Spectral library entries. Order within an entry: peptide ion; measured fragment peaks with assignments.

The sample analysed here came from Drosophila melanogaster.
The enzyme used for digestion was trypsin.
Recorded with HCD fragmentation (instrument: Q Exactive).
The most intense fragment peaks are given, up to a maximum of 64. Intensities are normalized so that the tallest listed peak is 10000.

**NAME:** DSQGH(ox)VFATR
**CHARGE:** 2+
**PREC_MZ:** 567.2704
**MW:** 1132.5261
# mz,RA,Annotation
101.071,6567,imm(Q)
102.055,1830,
105.066,927,
110.072,7036,imm(H)
112.087,859,imm(R-NH3)
115.051,747,
115.087,1174,
116.071,732,
120.081,2556,imm(F)
128.071,1454,
129.066,1025,
129.102,7007,
130.050,1047,
130.087,2856,
131.081,883,
136.076,5581,
143.081,3074,
143.118,1218,
147.113,3967,
155.081,966,
157.061,1293,
158.092,1161,y1-NH3
169.134,1437,
171.076,801,
173.129,2803,
175.071,2915,a2
175.119,5264,y1
181.061,875,
185.056,1847,b2-H2O
187.107,1309,
187.144,841,
197.128,746,
201.123,1576,
202.083,1722,
203.066,1445,b2
215.138,804,
216.098,944,int. SQ
217.082,904,
226.119,970,
242.077,804,
244.165,1042,
245.077,778,
253.092,898,
253.118,1103,
276.167,2742,y2
313.113,1449,b3-H2O
322.115,1417,
347.203,4749,y3
393.190,807,
421.182,1158,b8-NH3++
457.235,4346,y8-H2O++
458.230,804,
483.233,1208,
494.273,4768,y4
497.102,1129,
517.264,782,
593.339,2520,y5
729.369,3608,y6-NH3
746.398,1515,y6
774.372,756,
779.294,970,
803.416,10000,y7
914.455,1311,y8-NH3
931.466,1434,y8
Chance of being right: 90%

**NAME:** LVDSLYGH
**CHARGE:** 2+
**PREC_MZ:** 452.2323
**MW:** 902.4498
# mz,RA,Annotation
101.071,712,
102.055,424,
110.072,5493,imm(H)
112.087,308,
120.081,2727,
129.102,1686,
130.065,351,
130.086,1030,
136.076,2054,imm(Y)
138.055,582,
143.081,477,
143.118,295,
147.113,1412,
156.077,7407,y1
157.133,1236,
159.092,435,
166.086,292,
167.093,449,
169.097,304,
171.076,305,
173.128,1775,int. SL-CO
175.119,1624,
183.113,389,int. SL-H2O
185.130,479,
185.165,10000,a2
187.108,346,int. VD-CO
187.144,849,
195.088,862,y2-H2O
199.180,1449,
200.139,301,
201.123,822,int. SL
202.082,293,
203.067,477,int. DS
213.098,6499,y2
213.160,1550,b2
215.102,343,int. VD
217.082,316,
221.056,385,
223.107,907,
227.175,716,
231.097,406,
258.144,298,
270.145,341,
298.140,1348,int. DSL-H2O
316.151,643,int. DSL
330.163,343,
333.176,294,
344.181,322,
358.151,315,y3-H2O
376.161,3782,y3
391.194,361,
403.229,296,
446.261,406,
480.609,297,
489.245,616,y4
531.287,446,
576.277,929,y5
591.308,369,
613.366,392,
673.297,648,y6-H2O
676.350,757,
691.304,2371,y6
718.401,587,
790.368,477,y7
Chance of being right: 99%

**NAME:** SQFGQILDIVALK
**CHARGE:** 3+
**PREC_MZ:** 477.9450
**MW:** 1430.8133
# mz,RA,Annotation
101.071,3232,imm(Q)
105.066,4299,
120.081,7300,imm(F)
129.066,1118,
129.102,3142,y1-H2O
130.086,1969,y1-NH3
136.076,1945,
143.081,786,
147.113,5137,y1
157.133,1398,
166.086,1283,
171.112,1191,int. VA
177.102,865,int. FG-CO
181.060,1803,
186.087,2346,int. GQ
193.097,1261,
197.128,762,
198.086,936,b2-H2O
199.072,848,b2-NH3
199.180,1088,
201.123,4883,int. LD-CO
205.097,1870,int. FG
213.160,1026,int. IV
216.098,9443,b2
222.123,2045,
223.107,654,
229.118,6221,int. LD
242.185,721,y2-H2O
254.150,726,
260.196,4844,y2
284.160,881,
284.196,1786,int. IVA
328.128,788,
328.186,6929,int. DIV
331.234,6104,y3
333.155,6523,int. QFG
342.202,1587,int. ILD
345.154,803,b3-H2O
361.188,1068,
363.166,2590,b3
399.224,6655,int. DIVA
401.220,1053,
402.176,948,b4-H2O
403.159,1025,b4-NH3
413.236,920,
420.188,1307,b4
430.301,5171,y4
437.214,2502,
441.270,687,int. LDIV
446.239,749,int. FGQI
480.527,632,
512.309,1549,
513.209,1196,
530.235,1660,b5-H2O
531.219,1615,b5-NH3
543.386,3384,y5
548.245,3647,b5
626.292,703,
643.317,930,b6-H2O
644.308,919,b6-NH3
658.412,10000,y6
661.330,1838,b6
771.498,3726,y7
884.581,621,y8
Chance of being right: 99%

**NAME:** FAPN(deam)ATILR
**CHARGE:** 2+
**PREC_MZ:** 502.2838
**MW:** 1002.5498
# mz,RA,Annotation
101.071,679,
102.055,1248,
110.071,3765,
120.081,10000,imm(F)
128.071,1661,
129.102,4358,
130.065,532,
130.086,2037,
136.076,2773,
143.081,1750,
147.113,3599,
156.065,568,
157.133,482,
159.076,565,
159.091,677,
159.112,1519,
171.113,645,
173.128,756,
175.119,3171,y1
183.113,1209,
183.149,542,
185.092,1404,
187.071,773,
187.107,962,
187.144,810,
191.118,2891,a2
197.103,2349,
199.180,555,
201.123,1444,
207.113,653,
213.087,2229,
215.114,1658,
215.138,492,
217.134,1758,
219.112,781,b2
219.149,583,
235.107,1307,
245.130,713,
251.150,497,
253.117,775,
260.197,1534,
261.660,2617,
272.171,1660,
284.123,738,int. APN(deam)
288.202,541,y2
299.062,663,
307.140,656,
325.150,2252,
335.195,1238,
340.188,508,
343.161,565,
358.181,486,
383.721,4373,
385.257,1782,
393.229,3608,y7++
401.287,590,y3
440.288,490,
458.296,2119,
522.315,4348,
573.371,4512,y5
669.385,2203,
688.398,4998,y6
766.435,1514,
785.450,3894,y7
Chance of being right: 99%